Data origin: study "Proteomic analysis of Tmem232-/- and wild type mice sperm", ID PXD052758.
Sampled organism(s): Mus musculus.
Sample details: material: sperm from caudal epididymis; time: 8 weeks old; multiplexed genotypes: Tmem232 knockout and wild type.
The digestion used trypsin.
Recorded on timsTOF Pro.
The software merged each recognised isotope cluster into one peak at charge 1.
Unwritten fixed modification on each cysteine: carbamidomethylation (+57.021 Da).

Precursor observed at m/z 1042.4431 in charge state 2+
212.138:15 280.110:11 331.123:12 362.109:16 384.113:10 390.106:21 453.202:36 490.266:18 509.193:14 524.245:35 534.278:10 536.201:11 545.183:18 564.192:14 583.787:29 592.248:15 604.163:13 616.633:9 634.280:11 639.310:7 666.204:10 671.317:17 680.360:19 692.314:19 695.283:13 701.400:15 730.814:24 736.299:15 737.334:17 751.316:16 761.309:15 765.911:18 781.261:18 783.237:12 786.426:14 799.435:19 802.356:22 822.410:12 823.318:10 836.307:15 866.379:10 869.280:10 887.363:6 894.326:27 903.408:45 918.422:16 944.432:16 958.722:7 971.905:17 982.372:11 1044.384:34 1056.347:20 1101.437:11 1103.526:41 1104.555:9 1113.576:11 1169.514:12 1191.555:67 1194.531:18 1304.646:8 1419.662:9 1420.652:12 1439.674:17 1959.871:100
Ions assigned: 390.11 b4; 453.20 y3; 524.25 y4; 671.32 y5; 781.26 b7; 802.36 y6; 894.33 b8; 903.41 y7; 1103.53 y9
Candidate: GDGCFEDISSITMFADYR (0.99)
PTMs: only the fixed ones; Calculated monoisotopic mass: 2082.8663 Da; Share of listed intensity explained: 22%; Backbone bonds with an ion: 9 of 17; Organism: Mus musculus; Residues the ladder does not order: G1-C4, F5-D7, S10-I11, D16-R18